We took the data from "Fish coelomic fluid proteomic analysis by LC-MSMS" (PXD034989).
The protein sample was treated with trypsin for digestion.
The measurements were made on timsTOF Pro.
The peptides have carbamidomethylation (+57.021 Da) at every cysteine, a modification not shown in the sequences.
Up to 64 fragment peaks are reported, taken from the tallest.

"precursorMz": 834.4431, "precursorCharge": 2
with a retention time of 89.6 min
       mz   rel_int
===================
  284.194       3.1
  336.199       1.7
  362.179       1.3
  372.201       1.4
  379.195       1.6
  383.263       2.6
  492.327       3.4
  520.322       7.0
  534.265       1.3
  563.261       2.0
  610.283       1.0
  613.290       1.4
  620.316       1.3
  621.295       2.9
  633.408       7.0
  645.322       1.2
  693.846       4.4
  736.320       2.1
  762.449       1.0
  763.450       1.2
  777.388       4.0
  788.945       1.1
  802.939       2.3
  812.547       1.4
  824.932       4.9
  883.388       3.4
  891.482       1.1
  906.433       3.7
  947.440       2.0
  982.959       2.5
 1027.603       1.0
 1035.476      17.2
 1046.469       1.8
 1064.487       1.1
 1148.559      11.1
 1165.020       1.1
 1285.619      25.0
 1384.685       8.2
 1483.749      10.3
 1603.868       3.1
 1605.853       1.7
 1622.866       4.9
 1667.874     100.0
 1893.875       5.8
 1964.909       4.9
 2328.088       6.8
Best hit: AIVVHLEETICVER, probability 0.99
Monoisotopic mass: 1666.8712 Da
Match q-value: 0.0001
Order taken from the database: A1-I2, T9-I10, C11-R14
Ions assigned:
563.261: y4+
777.388: y6+
906.433: y7+
1035.476: y8+
1148.559: y9+
1285.619: y10+
1384.685: y11+
1483.749: y12+
284.194: b3+
383.263: b4+
520.322: b5+
633.408: b6+
762.449: b7+
891.482: b8+
492.327: a5+
1667.874: precursor+
336.199: VVH internal